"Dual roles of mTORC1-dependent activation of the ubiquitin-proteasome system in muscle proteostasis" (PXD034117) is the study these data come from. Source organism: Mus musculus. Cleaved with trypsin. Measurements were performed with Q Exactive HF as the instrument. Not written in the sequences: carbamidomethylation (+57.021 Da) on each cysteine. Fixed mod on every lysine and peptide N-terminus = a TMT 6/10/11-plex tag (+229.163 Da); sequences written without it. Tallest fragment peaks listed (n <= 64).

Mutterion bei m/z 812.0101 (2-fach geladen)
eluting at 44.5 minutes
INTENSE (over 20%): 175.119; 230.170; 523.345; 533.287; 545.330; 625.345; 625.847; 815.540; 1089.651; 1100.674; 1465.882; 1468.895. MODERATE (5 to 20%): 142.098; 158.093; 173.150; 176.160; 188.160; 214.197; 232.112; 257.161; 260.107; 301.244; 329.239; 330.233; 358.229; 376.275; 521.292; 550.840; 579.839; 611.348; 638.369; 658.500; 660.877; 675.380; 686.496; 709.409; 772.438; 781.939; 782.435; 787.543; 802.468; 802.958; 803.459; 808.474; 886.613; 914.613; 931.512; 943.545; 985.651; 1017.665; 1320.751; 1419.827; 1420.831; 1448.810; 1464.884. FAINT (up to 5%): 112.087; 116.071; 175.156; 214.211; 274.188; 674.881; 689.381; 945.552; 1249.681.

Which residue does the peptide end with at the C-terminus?
Lysine (K).

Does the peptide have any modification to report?
No modifications to list.

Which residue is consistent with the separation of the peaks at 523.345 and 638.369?
The step is 115.024; aspartate (D) has residue mass 115.027 and matches it.

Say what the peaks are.
230.170 [tag ion], 301.244 [a1], 329.239 [b1], 376.275 [y1], 523.345 [y2], 550.840 [b6++], 638.369 [y3], 658.500 [a2], 686.496 [b2], 709.409 [y4], 787.543 [a3], 808.474 [y5], 815.540 [b3], 886.613 [a4], 914.613 [b4], 985.651 [b5], 1100.674 [b6]

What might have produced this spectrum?
VKEVADFK
Confidence: secure

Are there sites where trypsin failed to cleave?
1, after K2.

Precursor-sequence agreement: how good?
Calculated m/z 812.0079 implies an error of +2.8 ppm.

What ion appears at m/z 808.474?
What appears at m/z 808.474 is y5, namely the last 5 residues (VADFK), charge 1+.